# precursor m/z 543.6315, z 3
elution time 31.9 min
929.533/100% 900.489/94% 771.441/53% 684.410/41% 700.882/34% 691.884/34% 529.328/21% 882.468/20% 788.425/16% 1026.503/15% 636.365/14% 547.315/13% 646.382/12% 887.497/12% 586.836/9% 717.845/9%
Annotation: 547.315 = y5, 646.382 = y6 +V, 929.533 = y9 +PSV, 529.328 = y10^2 +K, 586.836 = y11^2 +D, 636.365 = y12^2 +V, 700.882 = y13^2 +E, 691.884 = y13-H2O^2
Match: DIEVDKPSVVLEASK
Confidence: probable
Other candidates: n/a
Mods: none; Explained intensity: 48%; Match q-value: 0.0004; Stretches of unproven order: D1-I2, P7-V9, L11-K15

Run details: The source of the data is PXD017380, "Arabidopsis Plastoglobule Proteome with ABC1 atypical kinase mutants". This sample is of Arabidopsis thaliana origin. Experimental condition: strain: Col-0; time: 2.5 weeks growth; medium: soil, 16 hour photoperiod. Enzyme: trypsin. The peptides were measured on Q Exactive.